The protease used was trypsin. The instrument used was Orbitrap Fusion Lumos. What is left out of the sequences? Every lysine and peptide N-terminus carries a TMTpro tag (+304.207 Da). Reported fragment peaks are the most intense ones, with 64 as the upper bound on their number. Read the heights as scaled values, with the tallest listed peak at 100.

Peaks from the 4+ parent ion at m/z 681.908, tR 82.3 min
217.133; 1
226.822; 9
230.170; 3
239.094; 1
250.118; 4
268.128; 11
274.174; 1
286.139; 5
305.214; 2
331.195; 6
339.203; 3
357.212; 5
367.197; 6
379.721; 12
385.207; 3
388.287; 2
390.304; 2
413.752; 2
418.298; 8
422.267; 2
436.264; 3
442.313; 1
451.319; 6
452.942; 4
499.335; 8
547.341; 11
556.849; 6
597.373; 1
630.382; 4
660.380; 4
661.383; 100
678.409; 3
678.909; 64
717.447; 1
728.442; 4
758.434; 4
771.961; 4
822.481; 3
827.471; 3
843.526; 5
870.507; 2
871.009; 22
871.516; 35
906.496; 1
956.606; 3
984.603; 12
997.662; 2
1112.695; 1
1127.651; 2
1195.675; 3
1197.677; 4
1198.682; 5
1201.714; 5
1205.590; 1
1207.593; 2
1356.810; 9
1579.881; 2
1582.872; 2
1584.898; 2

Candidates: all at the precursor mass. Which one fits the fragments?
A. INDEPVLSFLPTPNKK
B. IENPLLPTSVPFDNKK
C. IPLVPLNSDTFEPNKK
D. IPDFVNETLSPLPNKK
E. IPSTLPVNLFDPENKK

Candidate B, IENPLLPTSVPFDNKK. Count the b and y ions that match: 6 for A, 20 for B, 5 for C, 6 for D and 5 for E.

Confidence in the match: 99%
Annotated peaks: y(1) at 451.319 | y(2)^2 at 442.313 | y(3) at 997.662 | y(3)^2 at 499.335 | y(4) at 1112.695 | y(4)^2 at 556.849 | y(5)^2 at 630.382 | y(6) at 1356.810 | y(6)^2 at 678.909 | y(6)^3 at 452.942 | y(7)^2 at 728.442 | y(8)^2 at 771.961 | y(9)^2 at 822.481 | y(10)^2 at 871.009 | b(1) at 418.298 | b(2) at 547.341 | b(3) at 661.383 | b(4) at 758.434 | b(5) at 871.516 | b(6) at 984.603 | a(1) at 390.304 | a(5) at 843.526 | a(6) at 956.606 | PTS-18 internal at 268.128 | PTS internal at 286.139 | PTSV internal at 385.207 | PFDNK internal at 906.496 | whole tag at 305.214